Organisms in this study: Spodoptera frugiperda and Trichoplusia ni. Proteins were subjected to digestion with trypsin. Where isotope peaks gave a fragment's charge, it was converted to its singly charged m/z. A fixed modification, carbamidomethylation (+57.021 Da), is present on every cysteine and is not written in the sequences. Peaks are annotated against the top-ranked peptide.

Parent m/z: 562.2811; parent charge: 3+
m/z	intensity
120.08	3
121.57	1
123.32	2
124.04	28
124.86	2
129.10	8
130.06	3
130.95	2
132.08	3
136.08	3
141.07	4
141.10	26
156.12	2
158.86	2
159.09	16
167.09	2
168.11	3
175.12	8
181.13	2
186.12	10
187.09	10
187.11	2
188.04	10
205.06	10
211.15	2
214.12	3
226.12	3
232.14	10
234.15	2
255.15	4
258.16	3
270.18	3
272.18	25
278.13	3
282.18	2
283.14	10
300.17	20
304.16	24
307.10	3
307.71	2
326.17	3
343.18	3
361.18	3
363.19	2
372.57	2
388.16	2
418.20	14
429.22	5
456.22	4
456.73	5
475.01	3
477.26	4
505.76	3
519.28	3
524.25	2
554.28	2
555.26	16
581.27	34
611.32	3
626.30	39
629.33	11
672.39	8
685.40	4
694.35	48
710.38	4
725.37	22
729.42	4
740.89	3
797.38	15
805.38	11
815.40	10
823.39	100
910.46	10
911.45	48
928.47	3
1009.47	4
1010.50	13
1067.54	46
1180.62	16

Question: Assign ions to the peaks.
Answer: {"141.07": "b2-CH4SO", "159.09": "W immonium", "175.12": "y1", "205.06": "b2", "232.14": "y2", "270.18": "int. VLG", "278.13": "y5 2+", "343.18": "y3-H2O", "361.18": "y3", "363.19": "y7 2+", "418.20": "y4", "456.22": "y8 2+", "456.73": "y8 2+ isotope", "505.76": "y9 2+", "555.26": "y5", "611.32": "b8-CH4SO", "626.30": "y6", "710.38": "b9-CH4SO", "725.37": "y7", "740.89": "y15 2+", "805.38": "y16-H2O 2+", "911.45": "y8", "1010.50": "y9", "1067.54": "y10", "1180.62": "y11"}

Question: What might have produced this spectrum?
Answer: {"GM[+15.9949]GGSVLGVWVAHGEGR": "99%"}

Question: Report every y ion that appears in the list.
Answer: y1, y2, y3, y4, y5, y6, y7, y8, y9, y10, y11 and y15.

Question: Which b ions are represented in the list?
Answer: b2.